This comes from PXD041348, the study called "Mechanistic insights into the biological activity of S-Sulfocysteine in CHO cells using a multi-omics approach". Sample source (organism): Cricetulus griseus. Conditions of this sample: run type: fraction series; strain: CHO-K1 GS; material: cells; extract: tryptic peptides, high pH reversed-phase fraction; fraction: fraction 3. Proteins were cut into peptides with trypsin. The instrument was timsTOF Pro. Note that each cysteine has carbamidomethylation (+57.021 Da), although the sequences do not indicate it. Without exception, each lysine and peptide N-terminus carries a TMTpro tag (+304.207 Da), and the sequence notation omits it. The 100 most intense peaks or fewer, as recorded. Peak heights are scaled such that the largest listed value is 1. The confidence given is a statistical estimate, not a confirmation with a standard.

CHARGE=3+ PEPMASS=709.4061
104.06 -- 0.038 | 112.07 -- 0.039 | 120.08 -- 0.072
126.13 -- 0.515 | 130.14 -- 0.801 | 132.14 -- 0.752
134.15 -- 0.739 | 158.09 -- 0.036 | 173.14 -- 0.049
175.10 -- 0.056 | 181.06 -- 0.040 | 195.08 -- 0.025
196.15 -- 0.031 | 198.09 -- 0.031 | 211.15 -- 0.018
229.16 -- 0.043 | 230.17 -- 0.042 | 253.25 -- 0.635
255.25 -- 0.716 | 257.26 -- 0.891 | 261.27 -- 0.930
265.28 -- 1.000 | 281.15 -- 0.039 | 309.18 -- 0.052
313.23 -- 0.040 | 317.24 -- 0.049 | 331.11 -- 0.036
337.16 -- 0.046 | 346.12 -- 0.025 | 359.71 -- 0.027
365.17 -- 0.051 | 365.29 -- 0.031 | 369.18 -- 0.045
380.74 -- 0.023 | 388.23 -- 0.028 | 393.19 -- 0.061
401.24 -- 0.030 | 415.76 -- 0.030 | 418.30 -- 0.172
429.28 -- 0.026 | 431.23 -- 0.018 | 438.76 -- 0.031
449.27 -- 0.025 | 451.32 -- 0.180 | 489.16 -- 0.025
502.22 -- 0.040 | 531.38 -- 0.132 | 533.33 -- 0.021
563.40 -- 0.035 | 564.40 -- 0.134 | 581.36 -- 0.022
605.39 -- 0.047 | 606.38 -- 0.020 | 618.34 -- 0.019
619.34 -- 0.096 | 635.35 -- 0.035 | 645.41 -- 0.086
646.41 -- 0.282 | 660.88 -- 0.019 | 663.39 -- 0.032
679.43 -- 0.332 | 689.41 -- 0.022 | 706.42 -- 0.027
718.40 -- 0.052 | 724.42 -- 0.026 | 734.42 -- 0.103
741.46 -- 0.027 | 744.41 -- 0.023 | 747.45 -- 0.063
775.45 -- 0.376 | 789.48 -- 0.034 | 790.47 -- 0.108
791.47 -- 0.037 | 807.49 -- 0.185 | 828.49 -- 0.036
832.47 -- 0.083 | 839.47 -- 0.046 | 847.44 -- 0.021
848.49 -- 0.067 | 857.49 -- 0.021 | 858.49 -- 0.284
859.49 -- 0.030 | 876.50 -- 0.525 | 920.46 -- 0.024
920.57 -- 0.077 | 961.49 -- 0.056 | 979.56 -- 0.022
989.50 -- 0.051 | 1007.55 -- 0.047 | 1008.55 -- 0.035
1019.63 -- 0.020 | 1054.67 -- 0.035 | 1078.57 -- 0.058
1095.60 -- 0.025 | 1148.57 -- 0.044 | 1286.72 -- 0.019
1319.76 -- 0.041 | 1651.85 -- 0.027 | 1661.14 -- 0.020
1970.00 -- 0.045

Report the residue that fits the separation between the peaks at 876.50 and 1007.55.
Observed 131.05, residue mass 131.04, matched to methionine (M).

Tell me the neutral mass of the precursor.
Result 2125.196 Da; calc: (m/z − 1.00728) × 3.

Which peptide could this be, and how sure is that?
{"IIDETMAQLQDLK": "confident"}

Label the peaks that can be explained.
reporter 126.13; reporter 130.14; reporter 132.14; reporter 134.15; int DET 346.12; b1 418.30; y1 451.32; b2 531.38; y2 564.40; b3 646.41; y3 679.43; a4 747.45; b4 775.45; y4-H2O 789.48; y4 807.49; b5-H2O 858.49; b5-H2O isotope 859.49; b5 876.50; y5 920.57; b6 1007.55; b6 isotope 1008.55; b7 1078.57